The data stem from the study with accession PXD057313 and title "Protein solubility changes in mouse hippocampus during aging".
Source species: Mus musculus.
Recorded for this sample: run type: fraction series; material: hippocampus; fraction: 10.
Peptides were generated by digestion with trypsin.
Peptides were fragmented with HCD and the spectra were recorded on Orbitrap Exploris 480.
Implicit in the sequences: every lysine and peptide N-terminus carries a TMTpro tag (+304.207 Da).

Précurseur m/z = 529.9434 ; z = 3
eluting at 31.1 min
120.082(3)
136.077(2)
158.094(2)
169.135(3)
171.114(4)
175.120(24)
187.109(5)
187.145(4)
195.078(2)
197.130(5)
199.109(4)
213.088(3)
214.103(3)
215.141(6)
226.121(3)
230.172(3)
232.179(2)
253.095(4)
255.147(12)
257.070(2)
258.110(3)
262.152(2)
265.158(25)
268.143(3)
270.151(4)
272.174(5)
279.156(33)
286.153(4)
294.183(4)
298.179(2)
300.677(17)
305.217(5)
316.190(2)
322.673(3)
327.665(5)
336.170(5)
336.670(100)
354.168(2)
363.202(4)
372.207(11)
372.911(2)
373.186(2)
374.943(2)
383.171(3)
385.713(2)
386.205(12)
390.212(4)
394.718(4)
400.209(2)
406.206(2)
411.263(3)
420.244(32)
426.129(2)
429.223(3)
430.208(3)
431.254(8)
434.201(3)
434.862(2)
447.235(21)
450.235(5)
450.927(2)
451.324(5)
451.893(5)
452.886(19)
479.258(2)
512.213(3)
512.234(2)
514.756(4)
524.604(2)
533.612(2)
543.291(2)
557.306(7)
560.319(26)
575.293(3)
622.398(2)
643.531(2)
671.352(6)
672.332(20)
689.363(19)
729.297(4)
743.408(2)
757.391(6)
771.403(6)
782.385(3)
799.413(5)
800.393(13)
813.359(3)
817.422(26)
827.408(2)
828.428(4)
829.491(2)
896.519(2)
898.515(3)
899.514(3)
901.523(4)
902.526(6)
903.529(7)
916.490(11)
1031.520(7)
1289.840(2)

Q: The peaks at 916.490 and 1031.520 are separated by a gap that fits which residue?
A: The two peaks differ by 115.030; this matches aspartate (D), residue mass 115.027.

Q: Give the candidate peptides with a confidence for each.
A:
#1 DHDVQELGSQR - near certain

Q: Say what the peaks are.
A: b3(2+) 336.67 | b2(2+) 279.16 | b1 420.24 | y5 560.32 | y7 817.42 | y1 175.12 | y4 447.24 | b3 672.33 | y6 689.36 | y7-17 800.39 | b4(2+) 386.21 | y8 916.49 | b2 557.31 | y9 1031.52 | b4 771.40 | y6-18 671.35 | y7-18 799.41 | whole tag 305.22 | b3-18(2+) 327.67 | b5(2+) 450.24 | y3 390.21 | HD internal 253.10 | y2-17 286.15 | b6(2+) 514.76 | LG internal 171.11 | b2-18(2+) 270.15 | y4-17 430.21 | QE internal 258.11 | y4-18 429.22 | y1-17 158.09 | y5-17 543.29 | a4 743.41 | y3-17 373.19 | y7-18(2+) 400.21